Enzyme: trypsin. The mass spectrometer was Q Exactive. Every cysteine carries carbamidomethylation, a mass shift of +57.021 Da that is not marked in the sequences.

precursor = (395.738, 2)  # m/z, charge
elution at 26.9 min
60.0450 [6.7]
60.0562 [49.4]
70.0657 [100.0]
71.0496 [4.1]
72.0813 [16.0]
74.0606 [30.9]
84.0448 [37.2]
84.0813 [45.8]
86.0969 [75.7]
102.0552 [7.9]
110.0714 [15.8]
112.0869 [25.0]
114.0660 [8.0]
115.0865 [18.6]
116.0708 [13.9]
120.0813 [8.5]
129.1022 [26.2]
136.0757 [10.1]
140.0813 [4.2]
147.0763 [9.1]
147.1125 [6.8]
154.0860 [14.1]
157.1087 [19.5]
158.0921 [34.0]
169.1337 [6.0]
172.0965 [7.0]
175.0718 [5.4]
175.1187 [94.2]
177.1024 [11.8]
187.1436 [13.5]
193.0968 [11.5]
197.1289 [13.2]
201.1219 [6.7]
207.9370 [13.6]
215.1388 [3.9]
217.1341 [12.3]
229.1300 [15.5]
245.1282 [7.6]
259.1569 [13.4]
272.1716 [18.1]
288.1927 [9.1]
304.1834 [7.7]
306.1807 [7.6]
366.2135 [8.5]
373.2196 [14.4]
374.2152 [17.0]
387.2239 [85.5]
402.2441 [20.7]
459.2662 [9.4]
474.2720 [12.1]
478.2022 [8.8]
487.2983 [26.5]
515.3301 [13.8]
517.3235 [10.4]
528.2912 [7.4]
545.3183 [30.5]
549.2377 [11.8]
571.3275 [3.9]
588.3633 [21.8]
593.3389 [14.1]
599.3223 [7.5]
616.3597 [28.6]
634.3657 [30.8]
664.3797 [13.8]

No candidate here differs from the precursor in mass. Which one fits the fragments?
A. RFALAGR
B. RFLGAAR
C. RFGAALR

B, i.e. RFLGAAR.

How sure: 99%
Matched peaks: L/I immonium (86.10); R-17 immonium (112.09); F immonium (120.08); y1-18 (157.11); y1-17 (158.09); y1 (175.12); y2-17 (229.13); y4 (374.22); precursor-17^2 (387.22); y5 (487.30); a5 (517.32); b5-17 (528.29); b5 (545.32); a6 (588.36); b6 (616.36); y6 (634.37)